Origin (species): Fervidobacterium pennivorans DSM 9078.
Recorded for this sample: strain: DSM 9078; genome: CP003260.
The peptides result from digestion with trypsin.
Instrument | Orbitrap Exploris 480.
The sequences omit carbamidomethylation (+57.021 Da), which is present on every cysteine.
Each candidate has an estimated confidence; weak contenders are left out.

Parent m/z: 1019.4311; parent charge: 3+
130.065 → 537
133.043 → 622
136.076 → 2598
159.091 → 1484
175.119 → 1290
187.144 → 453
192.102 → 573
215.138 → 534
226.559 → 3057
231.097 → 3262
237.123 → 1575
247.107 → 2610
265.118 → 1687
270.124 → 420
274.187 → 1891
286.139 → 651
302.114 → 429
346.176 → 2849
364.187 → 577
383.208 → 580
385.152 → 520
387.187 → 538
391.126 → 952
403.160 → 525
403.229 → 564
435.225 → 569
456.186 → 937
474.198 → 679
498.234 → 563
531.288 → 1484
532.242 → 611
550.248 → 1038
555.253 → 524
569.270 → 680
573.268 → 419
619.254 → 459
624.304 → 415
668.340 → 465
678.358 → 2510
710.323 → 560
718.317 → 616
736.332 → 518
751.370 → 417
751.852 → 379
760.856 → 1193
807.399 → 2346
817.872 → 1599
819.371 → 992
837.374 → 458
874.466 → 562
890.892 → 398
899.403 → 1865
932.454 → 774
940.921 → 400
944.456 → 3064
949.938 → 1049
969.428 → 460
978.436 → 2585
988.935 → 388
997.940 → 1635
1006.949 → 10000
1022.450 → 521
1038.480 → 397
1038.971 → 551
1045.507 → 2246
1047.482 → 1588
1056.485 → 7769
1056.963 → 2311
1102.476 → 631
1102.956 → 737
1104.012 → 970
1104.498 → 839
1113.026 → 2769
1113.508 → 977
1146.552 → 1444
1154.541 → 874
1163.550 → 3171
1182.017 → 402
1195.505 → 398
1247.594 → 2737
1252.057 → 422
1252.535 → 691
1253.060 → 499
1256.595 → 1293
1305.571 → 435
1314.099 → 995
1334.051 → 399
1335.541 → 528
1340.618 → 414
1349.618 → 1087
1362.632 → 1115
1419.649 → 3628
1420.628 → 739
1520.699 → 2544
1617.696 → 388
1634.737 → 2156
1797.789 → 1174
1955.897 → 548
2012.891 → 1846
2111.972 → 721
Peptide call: VMRPVYQPENCIHCMQCWLYCPD
How sure: likely
Measured neutral mass: 3055.271 Da
Annotated peaks:
| m/z | ion |
|---|---|
| 231.10 | y2 |
| 391.13 | y3 |
| 1335.54 | y20++ |
| 874.47 | b7 |
| 1022.45 | b16++ |
| 1102.48 | b17++ |
| 1195.51 | b18++ |
| 1252.06 | b19++ |
| 133.04 | Imm-C(cam) |
| 136.08 | Imm-Y |
| 159.09 | Imm-W |